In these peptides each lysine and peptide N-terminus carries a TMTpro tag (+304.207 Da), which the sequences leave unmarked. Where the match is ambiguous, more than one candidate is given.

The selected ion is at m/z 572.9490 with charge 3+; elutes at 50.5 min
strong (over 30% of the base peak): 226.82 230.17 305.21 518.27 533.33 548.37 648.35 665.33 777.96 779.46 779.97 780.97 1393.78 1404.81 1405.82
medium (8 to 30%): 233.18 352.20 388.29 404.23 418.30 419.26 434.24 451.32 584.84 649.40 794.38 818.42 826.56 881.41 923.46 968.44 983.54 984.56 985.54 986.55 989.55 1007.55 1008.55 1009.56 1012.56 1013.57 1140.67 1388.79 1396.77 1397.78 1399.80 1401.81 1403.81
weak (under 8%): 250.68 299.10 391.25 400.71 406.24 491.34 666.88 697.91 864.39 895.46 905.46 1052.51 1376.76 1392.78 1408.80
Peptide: LDDTSSEFNTQR
Confidence in the match: almost certain, 99%
Backbone bonds with an ion: 9 of 11 | Observed mass: 1715.825 Da | Order not fixed by the main ion series: T10-R12
Fragment annotation:
ion	m/z
tag ion	305.21
y3	404.23
b1	418.30
y4	518.27
b2	533.33
b3	648.35
y5	665.33
y6	794.38
b5-H2O	818.42
y7-NH3	864.39
y7	881.41
a6	895.46
b6-H2O	905.46
b6	923.46
y8	968.44
b7	1052.51

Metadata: The sample was digested using trypsin. Note that the instrument was Orbitrap Fusion Lumos.